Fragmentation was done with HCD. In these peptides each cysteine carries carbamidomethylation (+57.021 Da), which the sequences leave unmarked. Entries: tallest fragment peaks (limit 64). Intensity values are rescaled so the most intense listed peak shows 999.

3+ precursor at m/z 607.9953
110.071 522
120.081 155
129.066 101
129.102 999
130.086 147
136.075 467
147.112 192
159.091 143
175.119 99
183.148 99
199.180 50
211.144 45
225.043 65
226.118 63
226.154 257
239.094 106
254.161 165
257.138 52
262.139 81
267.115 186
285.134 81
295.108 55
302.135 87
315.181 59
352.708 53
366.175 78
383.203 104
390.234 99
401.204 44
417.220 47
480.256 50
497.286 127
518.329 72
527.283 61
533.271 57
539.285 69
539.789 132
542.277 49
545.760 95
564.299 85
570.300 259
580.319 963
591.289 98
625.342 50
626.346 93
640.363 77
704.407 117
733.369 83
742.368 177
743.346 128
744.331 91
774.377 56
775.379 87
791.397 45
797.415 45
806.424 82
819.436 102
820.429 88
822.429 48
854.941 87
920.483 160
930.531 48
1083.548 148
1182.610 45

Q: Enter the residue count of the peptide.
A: It has 15 residues.

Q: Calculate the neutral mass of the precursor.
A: 1820.964 Da, which is the difference m/z − 1.00728 multiplied by 3.

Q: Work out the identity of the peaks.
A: y1 +K = 147.112, y2 +D = 262.139, y3 +K = 390.234, y4 +K = 518.329, y5 +W = 704.407, y5^2 = 352.708, y6 +D = 819.436, y7 +T = 920.483, y8 +Y = 1083.548, y8^2 = 542.277, y9 +V = 1182.610, y12^2 +SDV = 742.368, y13^2 +K = 806.424, y14^2 +P = 854.941, y14^3 = 570.300, b2 +IP = 211.144, b6 = 640.363, y1-H2O = 129.102, y1-NH3 = 130.086, y8-H2O^2 = 533.271, y12-H2O^2 = 733.369, y13-H2O^2 = 797.415, a2 = 183.148, internal SDV = 302.135, internal SDVV = 401.204, internal PKSDV = 527.283, internal PKSDVV = 626.346, immonium Y = 136.075, immonium W = 159.091

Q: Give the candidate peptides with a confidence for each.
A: IPKSDVVYTDWKKDK
Chance of being right: 99%